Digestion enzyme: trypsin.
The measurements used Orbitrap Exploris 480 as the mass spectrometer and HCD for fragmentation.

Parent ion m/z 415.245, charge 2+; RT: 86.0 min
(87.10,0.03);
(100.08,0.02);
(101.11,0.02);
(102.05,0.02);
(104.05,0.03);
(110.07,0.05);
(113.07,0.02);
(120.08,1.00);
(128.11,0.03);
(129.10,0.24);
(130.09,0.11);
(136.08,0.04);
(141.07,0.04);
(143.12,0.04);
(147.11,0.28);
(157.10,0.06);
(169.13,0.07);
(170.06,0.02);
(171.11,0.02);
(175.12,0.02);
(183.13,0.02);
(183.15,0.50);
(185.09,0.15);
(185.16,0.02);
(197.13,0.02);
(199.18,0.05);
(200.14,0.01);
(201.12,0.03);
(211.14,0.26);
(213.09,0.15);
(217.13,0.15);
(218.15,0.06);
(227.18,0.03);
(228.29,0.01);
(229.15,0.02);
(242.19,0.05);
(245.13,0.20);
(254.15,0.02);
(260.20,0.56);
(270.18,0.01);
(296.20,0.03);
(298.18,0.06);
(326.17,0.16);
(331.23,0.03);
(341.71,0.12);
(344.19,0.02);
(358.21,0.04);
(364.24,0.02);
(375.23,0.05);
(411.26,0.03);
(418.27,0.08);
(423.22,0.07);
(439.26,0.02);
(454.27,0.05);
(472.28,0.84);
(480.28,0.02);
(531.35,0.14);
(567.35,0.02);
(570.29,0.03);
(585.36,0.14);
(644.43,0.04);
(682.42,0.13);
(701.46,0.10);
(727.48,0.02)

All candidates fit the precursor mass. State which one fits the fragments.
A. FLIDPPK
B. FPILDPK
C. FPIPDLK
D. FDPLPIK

Selected: C, FPIPDLK. The matched b and y ions number 3 for A, 7 for B, 10 for C and 5 for D.

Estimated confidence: high, 99%
Peak assignments: 147.11 (y1) | 260.20 (y2) | 375.23 (y3) | 472.28 (y4) | 585.36 (y5) | 682.42 (y6) | 341.71 (y6²⁺) | 245.13 (b2) | 358.21 (b3) | 570.29 (b5) | 129.10 (y1-H2O) | 130.09 (y1-NH3) | 242.19 (y2-H2O) | 454.27 (y4-H2O) | 567.35 (y5-H2O) | 217.13 (a2) | 183.15 (internal-PI-CO) | 185.09 (internal-PD-CO) | 211.14 (internal-PI) | 213.09 (internal-PD) | 326.17 (internal-IPD) | 423.22 (internal-PIPD) | 439.26 (internal-IPDL) | 101.11 (immonium K) | 120.08 (immonium F)